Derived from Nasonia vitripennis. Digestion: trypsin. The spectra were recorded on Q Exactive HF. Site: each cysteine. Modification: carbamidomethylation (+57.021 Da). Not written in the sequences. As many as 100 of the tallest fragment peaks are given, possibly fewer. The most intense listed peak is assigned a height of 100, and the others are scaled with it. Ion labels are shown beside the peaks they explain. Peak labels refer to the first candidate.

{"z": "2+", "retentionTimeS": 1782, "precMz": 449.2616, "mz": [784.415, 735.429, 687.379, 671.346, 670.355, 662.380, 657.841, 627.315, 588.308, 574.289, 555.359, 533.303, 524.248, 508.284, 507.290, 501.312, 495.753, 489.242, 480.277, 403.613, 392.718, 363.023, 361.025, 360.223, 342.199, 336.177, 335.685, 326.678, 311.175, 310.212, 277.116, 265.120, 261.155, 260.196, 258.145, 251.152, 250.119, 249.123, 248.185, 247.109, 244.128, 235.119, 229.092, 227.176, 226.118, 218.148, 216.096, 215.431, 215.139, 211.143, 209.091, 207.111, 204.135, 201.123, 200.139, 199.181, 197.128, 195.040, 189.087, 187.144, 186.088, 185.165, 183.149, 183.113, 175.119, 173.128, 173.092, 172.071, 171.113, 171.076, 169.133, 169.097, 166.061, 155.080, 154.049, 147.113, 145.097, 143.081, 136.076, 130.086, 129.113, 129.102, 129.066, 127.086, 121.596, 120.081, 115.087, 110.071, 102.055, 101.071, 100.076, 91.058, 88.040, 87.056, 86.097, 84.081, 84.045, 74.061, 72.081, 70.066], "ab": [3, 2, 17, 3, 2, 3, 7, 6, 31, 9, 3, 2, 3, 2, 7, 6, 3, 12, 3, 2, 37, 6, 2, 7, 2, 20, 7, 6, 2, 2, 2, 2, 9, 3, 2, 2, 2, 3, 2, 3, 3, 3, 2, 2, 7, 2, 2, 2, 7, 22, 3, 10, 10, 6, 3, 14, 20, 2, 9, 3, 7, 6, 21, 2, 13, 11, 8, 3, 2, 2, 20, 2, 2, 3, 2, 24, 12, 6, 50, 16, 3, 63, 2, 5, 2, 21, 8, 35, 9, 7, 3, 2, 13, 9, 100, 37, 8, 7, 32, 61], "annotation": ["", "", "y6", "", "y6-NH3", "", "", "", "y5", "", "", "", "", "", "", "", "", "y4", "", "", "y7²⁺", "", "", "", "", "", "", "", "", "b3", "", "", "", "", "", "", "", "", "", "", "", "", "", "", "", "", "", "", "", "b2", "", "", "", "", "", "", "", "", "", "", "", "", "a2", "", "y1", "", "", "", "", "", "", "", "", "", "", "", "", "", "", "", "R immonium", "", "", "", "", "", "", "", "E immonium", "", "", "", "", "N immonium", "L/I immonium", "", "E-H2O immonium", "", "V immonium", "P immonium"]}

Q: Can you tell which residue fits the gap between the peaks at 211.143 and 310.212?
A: Delta = 99.069; match: valine (V) (residue mass 99.068).

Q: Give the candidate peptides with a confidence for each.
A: {"LPVVENAR": "strong"}
Apparently also in the isolation window: NGGYFVGGK, charge 2, m/z 449.72; its peaks: y1 147.113, b2 172.071, y2 204.135, b3 229.092, y3 261.155, y4 360.223, y5 507.290